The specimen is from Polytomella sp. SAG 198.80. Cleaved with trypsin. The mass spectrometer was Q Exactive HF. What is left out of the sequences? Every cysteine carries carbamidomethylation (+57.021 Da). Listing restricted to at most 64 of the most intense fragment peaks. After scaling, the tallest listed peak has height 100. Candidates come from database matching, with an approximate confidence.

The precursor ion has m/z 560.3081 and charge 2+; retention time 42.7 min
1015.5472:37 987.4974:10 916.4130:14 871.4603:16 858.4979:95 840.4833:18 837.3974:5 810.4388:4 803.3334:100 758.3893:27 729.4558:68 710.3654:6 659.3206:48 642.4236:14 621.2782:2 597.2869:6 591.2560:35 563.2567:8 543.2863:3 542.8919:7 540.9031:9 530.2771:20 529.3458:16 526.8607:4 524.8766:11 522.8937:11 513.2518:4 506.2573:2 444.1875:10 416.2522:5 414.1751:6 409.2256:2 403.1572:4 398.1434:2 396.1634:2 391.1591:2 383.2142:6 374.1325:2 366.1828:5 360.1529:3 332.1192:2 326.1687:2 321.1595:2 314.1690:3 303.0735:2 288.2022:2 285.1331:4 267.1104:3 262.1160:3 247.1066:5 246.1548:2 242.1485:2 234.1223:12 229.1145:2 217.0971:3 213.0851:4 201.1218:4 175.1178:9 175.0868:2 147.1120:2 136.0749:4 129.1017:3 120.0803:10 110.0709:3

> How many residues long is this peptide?
Length: 9 residues.

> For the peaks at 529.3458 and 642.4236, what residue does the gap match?
The match is leucine or isoleucine (L/I): gap 113.0778, residue mass 113.0841.

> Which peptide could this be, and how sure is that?
NFESLLQIR, high, 99%

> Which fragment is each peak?
m/z 120.0803: imm. F
m/z 175.1178: y1
m/z 234.1223: a2
m/z 262.1160: b2
m/z 288.2022: y2
m/z 374.1325: b3-NH3
m/z 391.1591: b3
m/z 416.2522: y3
m/z 529.3458: y4
m/z 642.4236: y5
m/z 729.4558: y6
m/z 840.4833: y7-H2O
m/z 858.4979: y7

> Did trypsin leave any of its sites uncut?
Missed cleavages: none.

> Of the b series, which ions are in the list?
b2 and b3.